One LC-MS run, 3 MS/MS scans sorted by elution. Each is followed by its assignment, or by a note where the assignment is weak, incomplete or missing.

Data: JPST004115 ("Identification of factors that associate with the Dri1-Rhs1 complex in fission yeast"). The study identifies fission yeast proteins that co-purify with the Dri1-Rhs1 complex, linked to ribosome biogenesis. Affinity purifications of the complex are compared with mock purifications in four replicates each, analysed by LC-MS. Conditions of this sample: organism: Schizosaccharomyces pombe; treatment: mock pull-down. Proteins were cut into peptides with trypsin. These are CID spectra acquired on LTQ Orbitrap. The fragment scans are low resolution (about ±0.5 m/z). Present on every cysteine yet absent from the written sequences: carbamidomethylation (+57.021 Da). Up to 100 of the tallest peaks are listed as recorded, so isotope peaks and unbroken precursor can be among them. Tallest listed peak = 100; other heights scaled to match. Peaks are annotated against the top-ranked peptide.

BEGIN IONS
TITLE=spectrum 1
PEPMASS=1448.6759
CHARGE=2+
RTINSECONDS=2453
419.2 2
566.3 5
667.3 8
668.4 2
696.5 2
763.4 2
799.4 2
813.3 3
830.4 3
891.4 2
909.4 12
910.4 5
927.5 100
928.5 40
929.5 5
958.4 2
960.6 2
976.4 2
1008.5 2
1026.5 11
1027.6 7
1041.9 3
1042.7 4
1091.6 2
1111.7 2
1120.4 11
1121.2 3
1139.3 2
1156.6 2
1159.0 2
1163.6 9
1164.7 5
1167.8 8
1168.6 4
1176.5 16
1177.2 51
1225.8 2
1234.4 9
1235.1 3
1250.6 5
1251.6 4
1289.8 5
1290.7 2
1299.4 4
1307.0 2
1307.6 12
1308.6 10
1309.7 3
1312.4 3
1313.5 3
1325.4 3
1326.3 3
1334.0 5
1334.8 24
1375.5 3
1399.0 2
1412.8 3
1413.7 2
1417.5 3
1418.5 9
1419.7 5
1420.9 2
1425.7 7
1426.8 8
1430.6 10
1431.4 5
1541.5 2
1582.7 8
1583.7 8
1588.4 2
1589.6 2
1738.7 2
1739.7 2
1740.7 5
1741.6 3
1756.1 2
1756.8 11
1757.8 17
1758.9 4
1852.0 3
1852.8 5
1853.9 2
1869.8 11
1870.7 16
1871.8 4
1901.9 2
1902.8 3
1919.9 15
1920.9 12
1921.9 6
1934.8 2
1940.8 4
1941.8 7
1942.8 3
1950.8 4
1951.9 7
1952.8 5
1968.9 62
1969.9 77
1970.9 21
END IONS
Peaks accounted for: 927.5 is y9 | 1177.2 is y21^2 | 928.5 is y9 13C | 1334.8 is y24^2 | 1870.7 is b16 | 1307.6 is y13 | 909.4 is y9-H2O | 1120.4 is y20^2 | 1026.5 is y10 | 1308.6 is y13 13C | 1234.4 is y22^2 | 1163.6 is y11 | 667.3 is y7 | 1941.8 is a17 | 1951.9 is b17-H2O | 1027.6 is y10 13C | 1852.8 is b16-H2O | 566.3 is y6 | 1164.7 is y11 13C | 1250.6 is y12 | 1871.8 is b16 13C | 1251.6 is y12 13C | 1313.5 is b11 | 813.3 is y8-NH3 | 830.4 is y8 | 419.2 is y5 | 668.4 is y7 13C | 1008.5 is y10-H2O | 799.4 is a8 | 1589.6 is b13 | 1853.9 is b16-H2O 13C
Interpretation: VEAEDLGIYYCFQ(+0.98)GSHVPYTFGGGTK (probable); VEAEDLGIYYCFQGSHVPYTFGGGTK isolated at M+1 (unlikely)
The 1 Da shift has two readings: isotope or deamidation.
Mass error: +10.7 ppm; Bonds covered: 14 of 25

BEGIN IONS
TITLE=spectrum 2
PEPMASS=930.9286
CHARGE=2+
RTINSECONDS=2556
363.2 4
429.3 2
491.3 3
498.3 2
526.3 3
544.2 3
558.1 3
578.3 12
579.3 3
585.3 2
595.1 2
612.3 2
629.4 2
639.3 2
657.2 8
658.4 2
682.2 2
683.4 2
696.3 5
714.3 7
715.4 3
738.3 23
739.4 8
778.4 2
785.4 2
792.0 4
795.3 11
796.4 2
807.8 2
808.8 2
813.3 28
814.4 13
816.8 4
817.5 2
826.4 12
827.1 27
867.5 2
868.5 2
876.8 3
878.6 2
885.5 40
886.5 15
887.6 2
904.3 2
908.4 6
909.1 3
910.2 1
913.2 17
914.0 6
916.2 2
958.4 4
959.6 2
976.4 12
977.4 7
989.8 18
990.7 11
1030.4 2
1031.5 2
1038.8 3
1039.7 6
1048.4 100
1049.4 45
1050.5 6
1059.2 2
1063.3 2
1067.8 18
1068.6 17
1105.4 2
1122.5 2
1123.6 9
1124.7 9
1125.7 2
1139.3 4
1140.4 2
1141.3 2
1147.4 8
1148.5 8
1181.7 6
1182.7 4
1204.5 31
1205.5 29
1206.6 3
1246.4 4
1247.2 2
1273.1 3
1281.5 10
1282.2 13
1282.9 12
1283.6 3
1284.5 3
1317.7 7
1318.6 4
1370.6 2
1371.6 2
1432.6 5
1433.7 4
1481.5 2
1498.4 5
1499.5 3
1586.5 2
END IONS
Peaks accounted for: none made
Interpretation: unassigned

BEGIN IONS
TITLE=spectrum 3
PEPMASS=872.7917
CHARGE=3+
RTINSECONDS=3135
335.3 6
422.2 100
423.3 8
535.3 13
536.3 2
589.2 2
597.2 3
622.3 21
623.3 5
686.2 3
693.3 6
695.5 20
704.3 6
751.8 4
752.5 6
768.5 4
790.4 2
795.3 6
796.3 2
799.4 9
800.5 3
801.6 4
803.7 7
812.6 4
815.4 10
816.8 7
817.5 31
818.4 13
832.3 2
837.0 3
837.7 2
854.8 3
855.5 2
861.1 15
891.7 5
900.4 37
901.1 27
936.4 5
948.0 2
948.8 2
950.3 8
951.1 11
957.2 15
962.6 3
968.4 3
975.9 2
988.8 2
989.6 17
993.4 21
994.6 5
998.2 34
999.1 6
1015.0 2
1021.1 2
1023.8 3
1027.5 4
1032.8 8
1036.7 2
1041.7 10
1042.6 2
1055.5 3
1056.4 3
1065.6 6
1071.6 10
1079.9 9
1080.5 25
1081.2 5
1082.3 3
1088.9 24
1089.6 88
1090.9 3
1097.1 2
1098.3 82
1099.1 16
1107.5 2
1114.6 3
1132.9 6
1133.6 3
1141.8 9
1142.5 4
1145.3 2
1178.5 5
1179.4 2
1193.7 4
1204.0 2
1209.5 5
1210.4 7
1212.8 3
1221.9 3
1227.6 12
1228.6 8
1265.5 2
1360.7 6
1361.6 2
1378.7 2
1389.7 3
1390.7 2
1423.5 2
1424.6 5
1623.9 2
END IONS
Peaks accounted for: none made
Interpretation: unknown